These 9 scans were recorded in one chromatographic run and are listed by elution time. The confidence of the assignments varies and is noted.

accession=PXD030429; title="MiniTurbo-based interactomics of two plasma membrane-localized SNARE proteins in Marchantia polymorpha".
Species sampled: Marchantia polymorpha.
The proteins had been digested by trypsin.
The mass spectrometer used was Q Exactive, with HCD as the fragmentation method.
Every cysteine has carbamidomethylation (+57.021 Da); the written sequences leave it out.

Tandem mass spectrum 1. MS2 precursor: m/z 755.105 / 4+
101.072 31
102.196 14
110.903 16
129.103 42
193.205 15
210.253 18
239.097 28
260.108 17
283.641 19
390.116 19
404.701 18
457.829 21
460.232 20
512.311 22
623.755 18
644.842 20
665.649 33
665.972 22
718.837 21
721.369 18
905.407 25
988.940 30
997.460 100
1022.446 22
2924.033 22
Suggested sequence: LKGCYVSSQPSGTSQASTKEGESSAQGER selected as M+1
Confidence in the match: possible
Not ruled out: none
Assignments:
m/z 997.46: y20^2+
m/z 101.07: Q immonium
m/z 988.94: y20-17^2+
m/z 905.41: y18^2+
m/z 718.84: y14^2+
m/z 721.37: b6
m/z 404.70: b7^2+

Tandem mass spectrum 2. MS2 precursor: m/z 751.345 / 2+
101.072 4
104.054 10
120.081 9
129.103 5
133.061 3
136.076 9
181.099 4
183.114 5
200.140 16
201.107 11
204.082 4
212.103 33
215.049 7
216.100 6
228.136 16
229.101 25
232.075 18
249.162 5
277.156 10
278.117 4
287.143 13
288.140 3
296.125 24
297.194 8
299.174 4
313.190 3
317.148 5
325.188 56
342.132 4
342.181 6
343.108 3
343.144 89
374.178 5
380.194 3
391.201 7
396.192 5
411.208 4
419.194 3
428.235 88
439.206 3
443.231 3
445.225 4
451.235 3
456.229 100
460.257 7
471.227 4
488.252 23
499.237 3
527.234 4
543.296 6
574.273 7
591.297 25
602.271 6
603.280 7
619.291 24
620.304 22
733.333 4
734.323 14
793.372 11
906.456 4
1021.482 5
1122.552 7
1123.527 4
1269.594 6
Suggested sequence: ACFTDLGNSTGETK selected as M+1
Confidence in the match: possible
Not ruled out: none
Assignments:
m/z 232.08: b2
m/z 793.37: y8
m/z 120.08: F immonium
m/z 1269.59: y12
m/z 129.10: y1-18
m/z 1021.48: y10
m/z 906.46: y9
m/z 204.08: a2

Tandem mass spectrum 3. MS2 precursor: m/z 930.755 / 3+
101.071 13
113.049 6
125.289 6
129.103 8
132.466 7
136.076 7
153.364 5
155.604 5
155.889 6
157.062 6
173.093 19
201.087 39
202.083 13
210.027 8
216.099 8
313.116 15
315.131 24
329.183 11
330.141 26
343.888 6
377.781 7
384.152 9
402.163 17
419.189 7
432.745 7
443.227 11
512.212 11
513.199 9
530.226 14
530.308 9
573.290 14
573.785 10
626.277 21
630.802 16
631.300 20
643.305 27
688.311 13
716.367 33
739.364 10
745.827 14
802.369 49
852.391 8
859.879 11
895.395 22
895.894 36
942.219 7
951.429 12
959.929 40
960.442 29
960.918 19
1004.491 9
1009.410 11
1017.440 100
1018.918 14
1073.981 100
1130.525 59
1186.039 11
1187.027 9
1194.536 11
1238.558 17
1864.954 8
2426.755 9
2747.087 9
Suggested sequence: AENSQLIDEADIDDDRASDGEVAANR selected as M+1
Confidence in the match: confident
Not ruled out: none
Calculated mass: 2788.2384 Da
Cleavages seen: 16 of 25
Assignments:
m/z 1017.44: y19^2+
m/z 1073.98: y20^2+
m/z 1130.53: y21^2+
m/z 802.37: y15^2+
m/z 959.93: y18^2+
m/z 201.09: b2
m/z 895.89: y17^2+ isotope
m/z 716.37: y7
m/z 643.31: b6
m/z 330.14: internal NSQ
m/z 315.13: b3
m/z 895.40: y17^2+
m/z 626.28: b6-17
m/z 631.30: y12^2+ isotope
m/z 173.09: a2
m/z 402.16: b4
m/z 630.80: y12^2+
m/z 745.83: y14^2+
m/z 530.23: b5
m/z 573.29: y11^2+
m/z 101.07: Q immonium
m/z 202.08: internal NS
m/z 688.31: y13^2+
m/z 329.18: internal SQL
m/z 1194.54: y22^2+
m/z 859.88: y16^2+
m/z 512.21: b5-18
m/z 1186.04: y22-17^2+
m/z 443.23: internal NSQL
m/z 739.36: b7-17
m/z 384.15: b4-18
m/z 513.20: b5-17
m/z 530.31: y5
m/z 216.10: internal SQ

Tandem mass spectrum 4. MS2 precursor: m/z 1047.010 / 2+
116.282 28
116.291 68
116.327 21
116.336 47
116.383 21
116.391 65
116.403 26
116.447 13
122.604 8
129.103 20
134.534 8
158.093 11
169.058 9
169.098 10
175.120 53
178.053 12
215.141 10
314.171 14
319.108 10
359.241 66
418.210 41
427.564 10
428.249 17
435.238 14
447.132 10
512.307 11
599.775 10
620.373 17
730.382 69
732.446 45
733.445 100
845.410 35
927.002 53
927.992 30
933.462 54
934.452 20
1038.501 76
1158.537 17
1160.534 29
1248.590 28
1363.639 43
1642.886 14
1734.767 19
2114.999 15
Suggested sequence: RWAALGYDISDDQQDIAR
Confidence in the match: probable
Not ruled out: none
Calculated mass: 2091.9974 Da
Cleavages seen: 5 of 17
Termini: one end was not made by the enzyme
Assignments:
m/z 1038.50: parent-17^2+
m/z 730.38: y6
m/z 359.24: y3
m/z 933.46: b8
m/z 175.12: y1
m/z 1363.64: b12
m/z 845.41: y7
m/z 1160.53: y10
m/z 1248.59: b11
m/z 1734.77: b15
m/z 158.09: y1-17

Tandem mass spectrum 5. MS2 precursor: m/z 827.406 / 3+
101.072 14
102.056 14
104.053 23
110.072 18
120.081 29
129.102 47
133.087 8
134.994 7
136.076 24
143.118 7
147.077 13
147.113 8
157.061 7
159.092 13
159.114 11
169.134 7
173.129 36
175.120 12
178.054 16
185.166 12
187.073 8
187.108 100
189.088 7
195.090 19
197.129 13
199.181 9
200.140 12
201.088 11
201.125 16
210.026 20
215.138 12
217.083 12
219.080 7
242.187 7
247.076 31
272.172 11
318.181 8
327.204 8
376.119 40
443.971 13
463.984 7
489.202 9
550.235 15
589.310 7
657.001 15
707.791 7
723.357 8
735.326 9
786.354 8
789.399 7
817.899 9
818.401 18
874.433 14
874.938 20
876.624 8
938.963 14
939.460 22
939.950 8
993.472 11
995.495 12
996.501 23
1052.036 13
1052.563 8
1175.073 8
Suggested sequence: MDELLEICVKDTNKAEQQWK selected as M+2
Confidence in the match: probable
Not ruled out: none
Calculated mass: 2477.1930 Da
Cleavages seen: 9 of 19
Assignments:
m/z 129.10: y1-18
m/z 376.12: b3
m/z 247.08: b2
m/z 104.05: M immonium
m/z 939.46: y15^2+ isotope
m/z 874.94: y14^2+ isotope
m/z 818.40: y13^2+ isotope
m/z 874.43: y14^2+
m/z 938.96: y15^2+
m/z 102.06: E immonium
m/z 101.07: Q immonium
m/z 159.09: W immonium
m/z 1052.04: y17^2+
m/z 995.50: y16^2+
m/z 817.90: y13^2+
m/z 489.20: b4
m/z 147.11: y1
m/z 219.08: a2
m/z 589.31: y4
m/z 789.40: y6

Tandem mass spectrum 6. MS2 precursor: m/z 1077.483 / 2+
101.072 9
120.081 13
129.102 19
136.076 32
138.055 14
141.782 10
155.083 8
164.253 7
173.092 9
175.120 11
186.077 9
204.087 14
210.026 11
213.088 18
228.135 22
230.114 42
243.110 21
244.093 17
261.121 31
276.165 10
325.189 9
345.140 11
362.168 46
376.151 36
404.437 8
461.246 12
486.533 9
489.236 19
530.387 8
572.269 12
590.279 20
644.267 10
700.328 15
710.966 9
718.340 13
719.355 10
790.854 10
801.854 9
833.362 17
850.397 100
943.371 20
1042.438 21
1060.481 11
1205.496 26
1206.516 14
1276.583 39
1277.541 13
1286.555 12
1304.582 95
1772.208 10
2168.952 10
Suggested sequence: EDQRDSPDVYVPDYLTQN
Confidence in the match: probable
Not ruled out: none
Calculated mass: 2152.9549 Da
Cleavages seen: 7 of 17
Termini: one end was not made by the enzyme
Assignments:
m/z 850.40: y7
m/z 1304.58: b11
m/z 362.17: y3
m/z 230.11: internal TQ
m/z 1276.58: a11
m/z 376.15: internal PDY
m/z 136.08: Y immonium
m/z 261.12: y2
m/z 1205.50: b10
m/z 1042.44: b9
m/z 243.11: y2-18
m/z 943.37: b8
m/z 590.28: internal PDYLT
m/z 489.24: internal PDYL
m/z 213.09: internal PD
m/z 833.36: y7-17
m/z 244.09: y2-17
m/z 718.34: internal PDYLTQ
m/z 1286.56: b11-18
m/z 345.14: a3
m/z 644.27: b5
m/z 101.07: Q immonium

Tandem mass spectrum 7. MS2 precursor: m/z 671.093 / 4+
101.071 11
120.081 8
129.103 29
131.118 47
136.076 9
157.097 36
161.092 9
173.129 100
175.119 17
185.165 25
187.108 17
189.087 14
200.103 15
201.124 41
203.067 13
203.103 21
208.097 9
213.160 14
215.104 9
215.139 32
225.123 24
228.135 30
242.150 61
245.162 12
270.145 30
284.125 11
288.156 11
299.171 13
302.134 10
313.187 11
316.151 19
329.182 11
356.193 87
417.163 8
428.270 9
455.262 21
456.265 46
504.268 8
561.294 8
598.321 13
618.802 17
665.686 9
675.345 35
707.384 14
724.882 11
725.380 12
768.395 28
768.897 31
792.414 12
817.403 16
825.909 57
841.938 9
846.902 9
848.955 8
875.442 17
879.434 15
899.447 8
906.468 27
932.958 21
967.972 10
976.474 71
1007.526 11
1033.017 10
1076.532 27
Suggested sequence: LQSTVSISDVDSVLNDKGDFQKER selected as M+1
Confidence in the match: confident
Not ruled out: none
Calculated mass: 2679.3352 Da
Cleavages seen: 16 of 23
Assignments:
m/z 976.47: y17^2+
m/z 242.15: b2
m/z 825.91: y14^2+
m/z 675.35: y11^2+
m/z 768.90: y13^2+ isotope
m/z 270.15: internal STV-18
m/z 768.40: y13^2+
m/z 1076.53: y19^2+
m/z 225.12: b2-17
m/z 932.96: y16^2+
m/z 316.15: internal ISD
m/z 875.44: y15^2+
m/z 175.12: y1
m/z 618.80: y10^2+
m/z 817.40: y14-17^2+
m/z 879.43: y7
m/z 707.38: y5
m/z 598.32: b6-18
m/z 725.38: y12^2+ isotope
m/z 288.16: internal STV
m/z 724.88: y12^2+
m/z 329.18: b3
m/z 101.07: Q immonium
m/z 284.13: internal SDV-18
m/z 1007.53: y8
m/z 1033.02: y18^2+
m/z 302.13: internal SDV
m/z 417.16: internal SDVD
m/z 504.27: y8^2+
m/z 120.08: F immonium

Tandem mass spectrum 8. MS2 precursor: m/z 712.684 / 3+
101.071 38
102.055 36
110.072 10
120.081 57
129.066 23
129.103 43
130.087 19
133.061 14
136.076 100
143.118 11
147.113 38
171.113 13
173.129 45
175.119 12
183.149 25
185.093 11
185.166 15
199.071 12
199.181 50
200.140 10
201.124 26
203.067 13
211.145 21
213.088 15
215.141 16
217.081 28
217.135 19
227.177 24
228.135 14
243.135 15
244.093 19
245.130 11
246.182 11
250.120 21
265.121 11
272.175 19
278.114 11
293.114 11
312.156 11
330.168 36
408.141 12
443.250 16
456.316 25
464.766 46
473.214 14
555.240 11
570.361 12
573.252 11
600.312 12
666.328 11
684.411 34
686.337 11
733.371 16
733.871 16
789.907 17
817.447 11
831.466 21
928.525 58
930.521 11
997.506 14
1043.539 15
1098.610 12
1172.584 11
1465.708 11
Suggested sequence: GADSELLNYEDPFNNPLVK selected as M+1
Confidence in the match: confident
Not ruled out: none
Calculated mass: 2134.0219 Da
Cleavages seen: 13 of 18
Assignments:
m/z 136.08: Y immonium
m/z 928.53: y8
m/z 120.08: F immonium
m/z 199.18: internal LL-28
m/z 464.77: y8^2+
m/z 129.10: y1-18
m/z 147.11: y1
m/z 101.07: a2
m/z 330.17: internal SEL
m/z 102.06: E immonium
m/z 684.41: y6
m/z 217.08: internal SE
m/z 183.15: internal PL-28
m/z 456.32: y4
m/z 227.18: internal LL
m/z 129.07: b2
m/z 831.47: y7
m/z 250.12: internal NY-28
m/z 211.15: internal PL
m/z 244.09: b3
m/z 217.14: internal PF-28
m/z 130.09: y1-17
m/z 443.25: internal SELL
m/z 215.14: internal EL-28
m/z 213.09: internal DP
m/z 1043.54: y9
m/z 243.14: internal EL
m/z 228.14: internal LN
m/z 473.21: internal PFNN
m/z 203.07: internal DS
m/z 199.07: internal SE-18
m/z 408.14: internal YED
m/z 570.36: y5
m/z 1172.58: y10
m/z 555.24: b6-18
m/z 573.25: b6
m/z 686.34: b7
m/z 245.13: internal PF
m/z 293.11: internal YE
m/z 278.11: internal NY
m/z 246.18: y2
m/z 265.12: internal YE-28
m/z 185.09: internal DP-28
m/z 312.16: internal SEL-18
m/z 200.14: internal LN-28

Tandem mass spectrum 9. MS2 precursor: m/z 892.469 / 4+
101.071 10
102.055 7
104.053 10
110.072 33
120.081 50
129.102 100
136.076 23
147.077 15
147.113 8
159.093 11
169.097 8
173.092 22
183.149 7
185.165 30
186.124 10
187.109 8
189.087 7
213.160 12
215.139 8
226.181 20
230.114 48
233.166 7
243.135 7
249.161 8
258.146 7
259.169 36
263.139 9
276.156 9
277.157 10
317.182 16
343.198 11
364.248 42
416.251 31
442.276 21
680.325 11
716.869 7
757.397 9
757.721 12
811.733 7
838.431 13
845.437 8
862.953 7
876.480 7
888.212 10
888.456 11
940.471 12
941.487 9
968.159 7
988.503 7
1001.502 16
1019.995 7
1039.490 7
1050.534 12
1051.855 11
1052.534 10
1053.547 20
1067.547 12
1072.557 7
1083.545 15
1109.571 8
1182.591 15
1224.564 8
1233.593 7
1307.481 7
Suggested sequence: STKVFTEQAENLLKEAITEHIELFLFQEEK selected as M+2
Confidence in the match: probable
Not ruled out: STKVFTEQAEN[Deamidated]LLKEAITEHIELFLFQEEK selected as M+1 - unlikely
A deamidated peptide is hard to tell from a heavier isotope of the unmodified one.
Calculated mass: 3563.8399 Da
Cleavages seen: 15 of 29
Assignments under the best match:
m/z 129.10: y1-18
m/z 120.08: F immonium
m/z 110.07: H immonium
m/z 416.25: b4
m/z 1053.55: y8
m/z 317.18: b3
m/z 1001.50: y25^3+
m/z 1182.59: y9
m/z 1083.55: y27^3+
m/z 940.47: y7
m/z 1050.53: y26^3+
m/z 680.33: y5
m/z 159.09: b3^2+
m/z 888.46: y14^2+
m/z 101.07: Q immonium
m/z 1052.53: y17^2+
m/z 276.16: y2
m/z 757.40: b20^3+
m/z 147.11: y1
m/z 988.50: y16^2+
m/z 716.87: y11^2+
m/z 258.15: y2-18
m/z 189.09: b2
m/z 102.06: E immonium